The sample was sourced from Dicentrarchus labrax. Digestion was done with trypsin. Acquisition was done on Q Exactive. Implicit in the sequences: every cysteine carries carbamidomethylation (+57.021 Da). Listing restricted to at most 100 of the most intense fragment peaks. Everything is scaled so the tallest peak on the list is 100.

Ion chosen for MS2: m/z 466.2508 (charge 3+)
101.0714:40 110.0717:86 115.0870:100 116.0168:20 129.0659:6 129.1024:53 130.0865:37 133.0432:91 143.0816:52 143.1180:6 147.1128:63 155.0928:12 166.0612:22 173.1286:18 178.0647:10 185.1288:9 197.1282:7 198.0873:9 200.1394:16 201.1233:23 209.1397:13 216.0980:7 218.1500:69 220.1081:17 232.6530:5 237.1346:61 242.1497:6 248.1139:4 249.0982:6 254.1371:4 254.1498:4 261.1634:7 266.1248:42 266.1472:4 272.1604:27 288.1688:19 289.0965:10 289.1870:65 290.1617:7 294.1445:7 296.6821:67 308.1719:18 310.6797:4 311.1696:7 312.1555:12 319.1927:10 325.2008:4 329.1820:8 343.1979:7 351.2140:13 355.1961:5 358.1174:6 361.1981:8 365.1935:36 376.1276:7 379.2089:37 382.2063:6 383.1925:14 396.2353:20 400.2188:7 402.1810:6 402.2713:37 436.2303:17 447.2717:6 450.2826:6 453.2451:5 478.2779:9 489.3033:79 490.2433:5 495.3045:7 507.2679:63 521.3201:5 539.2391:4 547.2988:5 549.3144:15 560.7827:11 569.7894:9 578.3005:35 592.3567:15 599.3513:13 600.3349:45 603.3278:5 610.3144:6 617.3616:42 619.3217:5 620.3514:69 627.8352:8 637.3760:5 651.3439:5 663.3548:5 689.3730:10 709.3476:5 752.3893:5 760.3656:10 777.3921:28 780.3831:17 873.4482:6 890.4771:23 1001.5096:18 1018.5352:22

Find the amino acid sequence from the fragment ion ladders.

Converting the precursor at m/z 466.2508 (3+) to neutral mass gives 1395.731 Da.

For the y series, read from the C-terminus and start from water plus a proton (19.018):
y1 147.1128: +128.0950 = K
y2 218.1500: +71.0372 = A
y3 289.1870: +71.0370 = A
y4 402.2713: +113.0843 = L/I
y5 489.3033: +87.0320 = S
y6 617.3616: +128.0583 = Q
y7 777.3921: +160.0305 = C(+57.02)
y8 890.4771: +113.0850 = L/I
y9 1018.5352: +128.0581 = Q
The whole peptide (MH+) lies 378.20 above the last y ion, matching a gap (residues unknown)

The b series is read from the N-terminus and starts from a proton (1.007):
b2 143.0816: +142.0743 = a mass that would fit A + A
b3 242.1497: +99.0681 = V
b4 379.2089: +137.0592 = H
b5 507.2679: +128.0590 = Q
b6 620.3514: +113.0835 = L/I
b7 780.3831: +160.0317 = C(+57.02)

Putting the steps together: {142.0743}VHQLCQSLAAK. This is not a full sequence. I and L are not distinguished.

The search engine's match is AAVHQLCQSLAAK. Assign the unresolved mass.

142.0743: AA, 142.074 by calculation
Whole peptide: calculated 1395.729 Da, measured 1395.731.

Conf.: 99%
Explained peaks: a2 at 115.0870, imm(C(cam)) at 133.0432, imm(H) at 110.0717, y5 at 489.3033, y2 at 218.1500, b6 at 620.3514, y3 at 289.1870, b5 at 507.2679, y1 at 147.1128, internal-VH at 237.1346, y1-H2O at 129.1024, b2 at 143.0816, y6-NH3 at 600.3349, y6 at 617.3616, internal-HQ at 266.1248, imm(Q) at 101.0714, y4 at 402.2713, b4 at 379.2089, y1-NH3 at 130.0865, internal-VHQ at 365.1935, y10(2+) at 578.3005, y7 at 777.3921, y3-NH3 at 272.1604, y2-NH3 at 201.1233, y8 at 890.4771, y9 at 1018.5352, internal-AVH at 308.1719, y9-NH3 at 1001.5096, b7 at 780.3831, internal-AVHQ at 436.2303, y2-H2O at 200.1394, a6 at 592.3567, internal-VH-CO at 209.1397, y6-H2O at 599.3513, a4 at 351.2140, internal-CQ at 289.0965, y7-NH3 at 760.3656, y10-NH3(2+) at 569.7894, internal-VHQL at 478.2779, internal-QS-H2O at 198.0873, internal-LA at 185.1288, y11(2+) at 627.8352, internal-QSL at 329.1820, b4-H2O at 361.1981, internal-SLAA at 343.1979, internal-QS at 216.0980, internal-CQS at 376.1276, internal-QSLA at 400.2188, internal-QSL-H2O at 311.1696, b3 at 242.1497, internal-CQS-H2O at 358.1174, y8-NH3 at 873.4482, internal-QLC at 402.1810, b5-NH3 at 490.2433, y12(2+) at 663.3548, b6-NH3 at 603.3278, y11-NH3(2+) at 619.3217, a7 at 752.3893, b6(2+) at 310.6797, b5(2+) at 254.1371, internal-HQLC at 539.2391